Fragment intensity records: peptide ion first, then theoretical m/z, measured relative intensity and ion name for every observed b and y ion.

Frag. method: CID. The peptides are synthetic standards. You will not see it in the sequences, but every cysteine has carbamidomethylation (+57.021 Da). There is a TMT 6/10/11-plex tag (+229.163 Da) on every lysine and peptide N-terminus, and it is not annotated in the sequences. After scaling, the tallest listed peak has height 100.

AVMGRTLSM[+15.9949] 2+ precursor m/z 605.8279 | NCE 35
(301.207,33) [b_1]
(372.723,33) [b_5 2+]
(523.305,100) [b_8 2+]
(531.316,67) [b_3]

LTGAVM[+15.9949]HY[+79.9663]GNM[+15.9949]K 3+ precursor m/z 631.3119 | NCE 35
(262.159,1) [y_2 2+]
(319.181,2) [y_3 2+]
(343.254,9) [b_1]
(376.276,28) [y_1]
(444.302,8) [b_2]
(469.206,14) [y_5 2+]
(478.265,32) [b_7 2+]
(501.323,10) [b_3]
(523.311,17) [y_2]
(537.736,75) [y_6 2+]
(572.361,35) [b_4]
(599.780,100) [b_8 2+]
(637.354,6) [y_3]
(660.788,7) [y_8 2+]
(671.429,69) [b_5]
(685.312,18) [b_10 2+]
(694.376,79) [y_4]
(696.306,10) [y_9 2+]
(724.817,8) [y_10 2+]
(758.830,16) [b_11 2+]
(775.341,16) [y_11 2+]
(818.464,64) [b_6]
(937.405,42) [y_5]
(955.523,10) [b_7]
(1074.464,5) [y_6]

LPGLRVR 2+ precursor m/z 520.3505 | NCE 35
(175.119,8) [y_1]
(274.187,2) [y_2]
(343.254,68) [b_1]
(349.227,8) [y_6 2+]
(383.760,8) [b_5 2+]
(430.288,10) [y_3]
(433.295,8) [b_6 2+]
(440.307,1) [b_2]
(497.328,13) [b_3]
(543.373,2) [y_4]
(600.394,2) [y_5]
(610.413,8) [b_4]
(697.447,100) [y_6]
(766.514,5) [b_5]
(865.582,8) [b_6]

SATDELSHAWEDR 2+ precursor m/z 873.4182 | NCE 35
(290.146,12) [y_2]
(317.202,7) [b_1]
(388.239,9) [b_2]
(419.188,2) [y_3]
(489.287,7) [b_3]
(507.244,2) [y_8 2+]
(535.769,7) [b_8 2+]
(571.288,21) [b_9 2+]
(604.314,100) [b_4]
(605.268,28) [y_4]
(629.278,16) [y_10 2+]
(664.328,9) [b_10 2+]
(676.305,19) [y_5]
(715.321,7) [y_12 2+]
(728.849,12) [b_11 2+]
(733.357,30) [b_5]
(786.362,19) [b_12 2+]
(813.364,28) [y_6]
(846.441,28) [b_6]
(900.396,23) [y_7]
(933.473,26) [b_7]
(1013.480,28) [y_8]
(1070.532,14) [b_8]
(1141.569,21) [b_9]
(1142.522,84) [y_9]
(1257.549,23) [y_10]
(1327.648,5) [b_10]
(1358.597,9) [y_11]
(1429.634,12) [y_12]
(1456.691,16) [b_11]
(1571.718,84) [b_12]

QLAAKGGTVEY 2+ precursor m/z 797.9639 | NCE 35
(358.229,12) [b_1]
(471.313,13) [b_2]
(485.826,13) [b_5 2+]
(514.337,7) [b_6 2+]
(542.350,15) [b_3]
(593.371,25) [b_8 2+]
(613.387,6) [b_4]
(619.353,1) [y_10 2+]
(642.906,28) [b_9 2+]
(707.427,100) [b_10 2+]
(970.645,4) [b_5]
(982.541,8) [y_7]
(1027.666,1) [b_6]
(1053.578,11) [y_8]
(1084.688,1) [b_7]
(1124.615,13) [y_9]
(1185.736,2) [b_8]
(1237.699,12) [y_10]

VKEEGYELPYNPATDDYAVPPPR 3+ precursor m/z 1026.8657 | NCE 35
(343.752,2) [b_2 2+]
(369.224,2) [y_3]
(400.227,1) [y_7 2+]
(408.273,3) [b_3 2+]
(457.740,2) [y_8 2+]
(466.277,54) [y_4]
(472.794,4) [b_4 2+]
(501.305,2) [b_5 2+]
(515.254,2) [y_9 2+]
(565.346,6) [y_5]
(582.837,4) [b_6 2+]
(601.296,2) [y_11 2+]
(636.383,5) [y_6]
(647.358,33) [b_7 2+]
(649.822,2) [y_12 2+]
(686.497,1) [b_2]
(703.900,48) [b_8 2+]
(752.427,4) [b_9 2+]
(788.376,2) [y_14 2+]
(799.446,10) [y_7]
(815.539,4) [b_3]
(833.958,20) [b_10 2+]
(836.902,10) [y_15 2+]
(890.980,21) [b_11 2+]
(893.444,5) [y_16 2+]
(914.473,15) [y_8]
(939.506,7) [b_12 2+]
(944.582,3) [b_4]
(957.965,3) [y_17 2+]
(975.025,6) [b_13 2+]
(1001.603,4) [b_5]
(1083.062,8) [b_15 2+]
(1130.548,4) [y_10]
(1132.529,5) [y_20 2+]
(1140.575,18) [b_16 2+]
(1164.667,2) [b_6]
(1201.585,6) [y_11]
(1222.107,2) [b_17 2+]
(1257.626,23) [b_18 2+]
(1293.709,10) [b_7]
(1298.638,40) [y_12]
(1307.160,100) [b_19 2+]
(1355.686,5) [b_20 2+]
(1375.679,2) [y_22 2+]
(1406.793,24) [b_8]
(1412.680,5) [y_13]
(1452.739,2) [b_22 2+]
(1575.744,2) [y_14]
(1666.909,3) [b_10]
(1672.797,7) [y_15]
(1780.952,4) [b_11]
(1785.881,2) [y_16]

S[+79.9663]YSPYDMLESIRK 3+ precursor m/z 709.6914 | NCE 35
(323.234,1) [y_3 2+]
(366.750,21) [y_4 2+]
(376.276,21) [y_1]
(397.169,7) [b_1]
(431.271,2) [y_5 2+]
(487.813,3) [y_6 2+]
(532.377,2) [y_2]
(553.334,100) [y_7 2+]
(560.232,4) [b_2]
(610.847,9) [y_8 2+]
(645.461,5) [y_3]
(647.264,29) [b_3]
(692.379,25) [y_9 2+]
(732.493,5) [y_4]
(740.905,42) [y_10 2+]
(744.317,2) [b_4]
(784.421,25) [y_11 2+]
(861.536,3) [y_5]
(865.953,49) [y_12 2+]
(876.399,5) [b_12 2+]
(907.380,3) [b_5]
(974.620,1) [y_6]
(1022.407,15) [b_6]
(1105.660,2) [y_7]
(1153.447,3) [b_7]
(1266.531,1) [b_8]
(1395.574,1) [b_9]

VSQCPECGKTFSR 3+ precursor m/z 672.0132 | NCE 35
(262.151,2) [y_2]
(329.239,11) [b_1]
(409.219,3) [y_3]
(416.271,7) [b_2]
(434.266,1) [y_5 2+]
(462.777,6) [y_6 2+]
(510.267,5) [y_4]
(542.792,62) [y_7 2+]
(544.329,20) [b_3]
(607.313,3) [y_8 2+]
(655.840,28) [y_9 2+]
(704.360,24) [b_4]
(735.855,12) [y_10 2+]
(752.886,8) [b_9 2+]
(799.884,8) [y_11 2+]
(801.413,3) [b_5]
(803.410,9) [b_10 2+]
(843.401,73) [y_12 2+]
(867.525,2) [y_5]
(876.944,10) [b_11 2+]
(920.460,38) [b_12 2+]
(924.546,4) [y_6]
(930.455,100) [b_6]
(1084.577,4) [y_7]
(1090.486,1) [b_7]
(1310.672,5) [y_9]

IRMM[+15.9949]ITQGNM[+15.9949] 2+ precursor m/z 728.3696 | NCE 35
(343.254,29) [b_1]
(645.847,100) [b_9 2+]
(1113.485,14) [y_9]
(1290.686,29) [b_9]

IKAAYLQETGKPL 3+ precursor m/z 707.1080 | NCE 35
(229.155,8) [y_2]
(350.760,4) [b_2 2+]
(372.744,4) [y_5 2+]
(386.278,12) [b_3 2+]
(421.797,38) [b_4 2+]
(503.328,50) [b_5 2+]
(559.871,50) [b_6 2+]
(586.413,8) [y_3]
(623.900,100) [b_7 2+]
(643.434,38) [y_4]
(674.887,19) [y_10 2+]
(688.421,100) [b_8 2+]
(738.945,27) [b_9 2+]
(744.482,46) [y_5]
(767.456,19) [b_10 2+]
(842.586,8) [b_4]
(873.524,31) [y_6]
(889.035,8) [y_12 2+]
(946.085,42) [b_11 2+]
(1001.583,19) [y_7]
(1005.650,12) [b_5]
(1114.667,8) [y_8]
(1118.734,12) [b_6]

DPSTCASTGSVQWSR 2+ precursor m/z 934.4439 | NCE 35
(345.197,49) [b_1]
(448.230,3) [y_3]
(529.282,3) [b_3]
(576.289,5) [y_4]
(630.330,4) [b_4]
(670.307,1) [y_12 2+]
(675.357,3) [y_5]
(762.389,12) [y_6]
(790.360,7) [b_5]
(819.411,13) [y_7]
(861.397,10) [b_6]
(948.429,4) [b_7]
(1007.490,15) [y_9]
(1049.477,5) [b_8]
(1078.528,13) [y_10]
(1106.499,3) [b_9]
(1193.531,5) [b_10]
(1238.558,12) [y_11]
(1292.599,6) [b_11]
(1339.606,7) [y_12]
(1420.658,9) [b_12]
(1426.638,4) [y_13]
(1523.691,100) [y_14]
(1606.737,1) [b_13]
(1693.769,3) [b_14]

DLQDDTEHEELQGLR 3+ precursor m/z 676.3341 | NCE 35
(288.203,3) [y_2]
(345.224,23) [y_3]
(458.281,8) [b_2]
(473.283,23) [y_4]
(491.259,100) [y_8 2+]
(555.781,4) [y_9 2+]
(586.367,46) [y_5]
(592.275,53) [b_8 2+]
(606.304,55) [y_10 2+]
(656.796,62) [b_9 2+]
(663.818,57) [y_11 2+]
(701.367,50) [b_4]
(715.410,56) [y_6]
(721.331,36) [y_12 2+]
(777.860,25) [b_11 2+]
(816.394,61) [b_5]
(841.903,21) [y_14 2+]
(844.452,79) [y_7]
(870.400,23) [b_13 2+]
(917.441,13) [b_6]
(926.942,18) [b_14 2+]
(981.511,25) [y_8]
(1046.484,53) [b_7]
(1110.554,4) [y_9]
(1183.543,1) [b_8]

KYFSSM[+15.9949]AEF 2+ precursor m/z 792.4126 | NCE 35
(492.800,4) [b_4 2+]
(536.316,8) [b_5 2+]
(587.428,11) [b_1]
(600.233,3) [y_5]
(609.833,24) [b_6 2+]
(645.352,29) [b_7 2+]
(687.265,10) [y_6]
(709.873,100) [b_8 2+]
(750.491,3) [b_2]
(897.560,7) [b_3]
(984.592,5) [b_4]
(997.397,2) [y_8]
(1071.624,4) [b_5]
(1218.659,1) [b_6]
(1289.696,1) [b_7]